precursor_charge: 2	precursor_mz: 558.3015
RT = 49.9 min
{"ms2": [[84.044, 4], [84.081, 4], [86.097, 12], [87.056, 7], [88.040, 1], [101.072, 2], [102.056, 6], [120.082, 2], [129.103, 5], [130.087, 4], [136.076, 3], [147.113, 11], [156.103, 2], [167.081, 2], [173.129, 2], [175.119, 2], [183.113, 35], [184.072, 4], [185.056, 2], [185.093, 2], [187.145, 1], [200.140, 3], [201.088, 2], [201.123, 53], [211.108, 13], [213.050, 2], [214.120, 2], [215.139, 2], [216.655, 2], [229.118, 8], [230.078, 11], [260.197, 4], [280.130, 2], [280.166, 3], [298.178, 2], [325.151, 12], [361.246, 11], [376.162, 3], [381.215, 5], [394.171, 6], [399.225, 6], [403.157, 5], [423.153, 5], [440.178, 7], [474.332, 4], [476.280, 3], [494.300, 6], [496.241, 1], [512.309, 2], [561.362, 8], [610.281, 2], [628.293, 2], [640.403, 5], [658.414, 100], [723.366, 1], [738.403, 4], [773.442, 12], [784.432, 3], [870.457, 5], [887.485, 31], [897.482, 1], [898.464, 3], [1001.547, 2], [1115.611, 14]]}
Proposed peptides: {"EVNDPSLTIK": "99%"}
Modified residues: none
Molecular formula: C48H82N12O18
Error: +1.3 ppm
Intensity explained: 73%
Protein's organism: Homo sapiens
Peak labels:
- y1, 147.113
- y2, 260.197
- y3, 361.246
- y4, 474.332
- y5, 561.362
- y6, 658.414
- y7, 773.442
- y8, 887.485
- b2, 229.118
- y1-H2O, 129.103
- y1-NH3, 130.087
- y6-H2O, 640.403
- y8-NH3, 870.457
- b2-H2O, 211.108
- b3-H2O, 325.151
- b4-H2O, 440.178
- a1, 102.056
- a2, 201.123
- internal PS-H2O, 167.081
- internal PS, 185.093
- internal LT-CO, 187.145
- internal VN, 214.120
- internal LT, 215.139
- internal ND, 230.078
- internal PSL-H2O, 280.166
- internal PSL, 298.178
- internal PSLT, 399.225
- internal PSLTI, 512.309
- Imm-E-H2O, 84.044
- Imm-K-NH3, 84.081
- Imm-L/I, 86.097
- Imm-N, 87.056
- Imm-D, 88.040

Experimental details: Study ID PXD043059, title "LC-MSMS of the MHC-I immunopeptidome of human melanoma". Sampled organism(s): Homo sapiens. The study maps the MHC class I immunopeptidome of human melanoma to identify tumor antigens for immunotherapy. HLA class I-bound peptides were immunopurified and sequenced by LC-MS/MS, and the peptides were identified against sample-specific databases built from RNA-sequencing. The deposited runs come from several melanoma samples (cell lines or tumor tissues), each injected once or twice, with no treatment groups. The sample: extract: MHC class I immunoprecipitated peptides. The peptides went into the measurement without being digested by a protease. Spectra from orbitrap.